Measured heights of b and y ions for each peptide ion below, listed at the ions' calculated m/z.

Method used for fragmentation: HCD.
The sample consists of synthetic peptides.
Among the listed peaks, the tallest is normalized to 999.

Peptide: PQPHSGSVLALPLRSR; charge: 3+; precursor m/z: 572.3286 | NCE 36
175.119	69 (y1)
226.119	341 (b2)
314.698	26 (y5(2+))
406.759	14 (y7(2+))
460.230	13 (b4)
463.301	13 (y8(2+))
512.835	15 (y9(2+))
556.351	22 (y10(2+))
584.862	194 (y11(2+))
628.378	687 (y12(2+))
628.389	687 (y5)
696.907	257 (y13(2+))
741.473	23 (y6)
745.434	999 (y14(2+))
812.510	56 (y7)
925.594	21 (y8)
1168.716	24 (y11)
1255.748	45 (y12)

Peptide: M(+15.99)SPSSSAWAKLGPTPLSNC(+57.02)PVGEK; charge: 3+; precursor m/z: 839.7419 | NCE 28
147.113	50 (y1)
235.075	642 (b2)
332.127	51 (b3)
333.177	104 (y3)
419.159	49 (b4)
529.298	130 (y5)
550.774	343 (y10(2+))
601.298	27 (y11(2+))
610.292	32 (b12(2+))
649.824	67 (y12(2+))
664.261	56 (b7)
678.335	82 (y13(2+))
689.329	47 (y6)
798.924	132 (y15(2+))
803.372	71 (y7)
890.404	197 (y8)
921.377	55 (b9)
927.483	289 (y17(2+))
963.001	161 (y18(2+))
1003.488	56 (y9)
1006.517	173 (y19(2+))
1050.033	189 (y20(2+))
1093.549	248 (y21(2+))
1100.541	370 (y10)
1142.076	999 (y22(2+))
1162.556	39 (b11)
1185.592	82 (y23(2+))
1298.641	166 (y12)
1355.662	267 (y13)
1468.746	66 (y14)

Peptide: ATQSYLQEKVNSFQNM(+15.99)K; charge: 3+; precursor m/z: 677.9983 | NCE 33
147.113	361 (y1)
173.092	595 (b2)
294.148	226 (y2)
301.151	118 (b3)
388.183	161 (b4)
408.191	394 (y3)
492.234	129 (y8(2+))
536.250	258 (y4)
556.282	65 (y9(2+))
620.803	280 (y10(2+))
683.318	218 (y5)
684.832	275 (y11(2+))
741.375	679 (y12(2+))
770.350	391 (y6)
822.906	392 (y13(2+))
866.422	999 (y14(2+))
884.393	686 (y7)
921.431	130 (b8)
930.451	320 (y15(2+))
983.461	451 (y8)
1111.556	244 (y9)
1240.599	217 (y10)
1368.658	50 (y11)

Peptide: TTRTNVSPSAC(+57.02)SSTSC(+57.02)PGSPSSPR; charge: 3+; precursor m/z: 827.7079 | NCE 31
272.172	81 (y2)
359.204	46 (y3)
392.701	152 (y8(2+))
446.236	41 (y4)
472.716	69 (y9(2+))
508.262	26 (b10(2+))
543.289	361 (y5)
588.277	32 (b11(2+))
630.321	51 (y6)
673.363	79 (b6)
687.342	95 (y7)
760.395	244 (b7)
784.395	999 (y8)
944.425	224 (y9)
1015.517	108 (b10)
1031.458	188 (y10)
1132.505	65 (y11)
1175.547	53 (b11)
1219.537	36 (y12)
1306.569	37 (y13)
1537.637	34 (y15)
1537.691	34 (b15)
1697.722	35 (b16)

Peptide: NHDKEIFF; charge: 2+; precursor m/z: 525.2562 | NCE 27
166.086	719 (y1)
252.109	512 (b2)
312.640	24 (b5(2+))
313.155	999 (y2)
367.136	110 (b3)
369.182	186 (b6(2+))
399.705	8 (y6(2+))
426.239	13 (y3)
442.717	861 (b7(2+))
468.235	410 (y7(2+))
495.231	92 (b4)
555.281	6 (y4)
624.274	270 (b5)
683.376	40 (y5)
737.358	688 (b6)
798.403	274 (y6)
884.426	299 (b7)
935.462	11 (y7)